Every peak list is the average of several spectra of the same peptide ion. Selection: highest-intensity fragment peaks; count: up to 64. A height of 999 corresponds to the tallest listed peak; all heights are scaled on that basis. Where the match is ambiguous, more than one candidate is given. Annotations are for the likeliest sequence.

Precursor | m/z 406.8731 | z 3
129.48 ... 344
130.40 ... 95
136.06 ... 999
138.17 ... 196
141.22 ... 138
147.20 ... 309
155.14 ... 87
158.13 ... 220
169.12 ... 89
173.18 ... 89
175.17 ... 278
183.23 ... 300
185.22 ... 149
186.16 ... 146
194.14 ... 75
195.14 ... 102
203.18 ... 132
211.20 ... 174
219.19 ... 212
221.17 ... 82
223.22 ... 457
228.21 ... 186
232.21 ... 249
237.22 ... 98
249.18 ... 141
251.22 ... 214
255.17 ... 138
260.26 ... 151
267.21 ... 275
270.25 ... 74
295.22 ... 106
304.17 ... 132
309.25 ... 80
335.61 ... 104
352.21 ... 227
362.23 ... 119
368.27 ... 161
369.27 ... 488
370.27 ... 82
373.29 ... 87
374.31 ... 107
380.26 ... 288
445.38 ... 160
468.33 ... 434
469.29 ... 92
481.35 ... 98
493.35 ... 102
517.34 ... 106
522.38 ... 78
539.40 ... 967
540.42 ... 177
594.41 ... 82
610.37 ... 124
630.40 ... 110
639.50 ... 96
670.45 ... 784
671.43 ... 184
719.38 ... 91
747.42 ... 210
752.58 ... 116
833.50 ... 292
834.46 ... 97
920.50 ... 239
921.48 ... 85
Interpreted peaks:
mz,ion
175.17,y1+ +R
232.21,y2+ +G
369.27,y3+ +H
468.33,y4+ +V
539.40,y5+ +A
270.25,y5++
670.45,y6+ +M
833.50,y7+ +Y
920.50,y8+ +S
228.21,b2+ +LN
158.13,y1-NH3+
352.21,y3-NH3+
522.38,y5-NH3+
211.20,b2-NH3+
368.27,b4-H2O+
136.06,imm Y
370.27,y3+ isotope
469.29,y4+ isotope
540.42,y5+ isotope
671.43,y6+ isotope
834.46,y7+ isotope
921.48,y8+ isotope
Best candidate: LNASYMAVHGR (0.99)
PTMs: none | Chemical formula: C52H83N17O15S | Share of listed intensity explained: 51%

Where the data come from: The specimen is from Zea mays. Fragmentation | HCD. Fragment tolerance: 0.5 m/z.